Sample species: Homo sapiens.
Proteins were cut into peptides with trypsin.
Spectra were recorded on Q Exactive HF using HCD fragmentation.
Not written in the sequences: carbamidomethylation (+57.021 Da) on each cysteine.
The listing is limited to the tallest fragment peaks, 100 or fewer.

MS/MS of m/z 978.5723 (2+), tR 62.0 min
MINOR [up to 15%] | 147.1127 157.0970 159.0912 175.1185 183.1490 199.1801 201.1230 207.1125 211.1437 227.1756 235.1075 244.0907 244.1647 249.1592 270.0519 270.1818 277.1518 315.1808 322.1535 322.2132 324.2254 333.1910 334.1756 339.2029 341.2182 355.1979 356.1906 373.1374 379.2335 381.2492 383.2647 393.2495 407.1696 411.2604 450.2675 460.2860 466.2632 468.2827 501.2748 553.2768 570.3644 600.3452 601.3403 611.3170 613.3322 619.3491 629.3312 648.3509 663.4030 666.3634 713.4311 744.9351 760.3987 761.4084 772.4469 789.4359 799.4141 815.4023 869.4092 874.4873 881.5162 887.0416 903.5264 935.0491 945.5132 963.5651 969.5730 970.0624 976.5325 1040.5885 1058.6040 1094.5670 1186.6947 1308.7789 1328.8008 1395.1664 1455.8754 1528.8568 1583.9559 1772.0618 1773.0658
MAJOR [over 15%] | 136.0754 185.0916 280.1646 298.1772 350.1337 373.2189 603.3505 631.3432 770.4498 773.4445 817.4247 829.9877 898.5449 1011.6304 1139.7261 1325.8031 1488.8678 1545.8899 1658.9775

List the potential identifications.
SPILGYWKIKGLVQPTR (0.99)

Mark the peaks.
ion	m/z
y1	175.1185
y3	373.2189
y4	501.2748
y5	600.3452
y6	713.4311
y7	770.4498
y8	898.5449
y9	1011.6304
y10	1139.7261
y10 2+	570.3644
y11	1325.8031
y11 2+	663.4030
y12	1488.8678
y12 2+	744.9351
y13	1545.8899
y13 2+	773.4445
y14	1658.9775
y14 2+	829.9877
y15	1772.0618
y16 2+	935.0491
b2	185.0916
b3	298.1772
b4	411.2604
b5	468.2827
b6	631.3432
b7	817.4247
b8	945.5132
b9	1058.6040
b10	1186.6947
b13	1455.8754
y3-NH3	356.1906
y8-NH3	881.5162
y11-NH3	1308.7789
y13-NH3	1528.8568
b3-H2O	280.1646
b4-H2O	393.2495
b5-H2O	450.2675
b6-H2O	613.3322
b7-H2O	799.4141
b9-H2O	1040.5885
a2	157.0970
a3	270.1818
a4	383.2647
a6	603.3505
precursor-H2O 2+	969.5730
precursor-NH3 2+	970.0624
int(PI-CO)	183.1490
int(IL-CO)	199.1801
int(PI)	211.1437
int(IL)	227.1756
int(WK)	315.1808
int(PIL)	324.2254
int(LGY)	334.1756
int(LVQ)	341.2182
int(PILG)	381.2492
int(GYW)	407.1696
imm Y	136.0754
imm W	159.0912
y15 isotope	1773.0658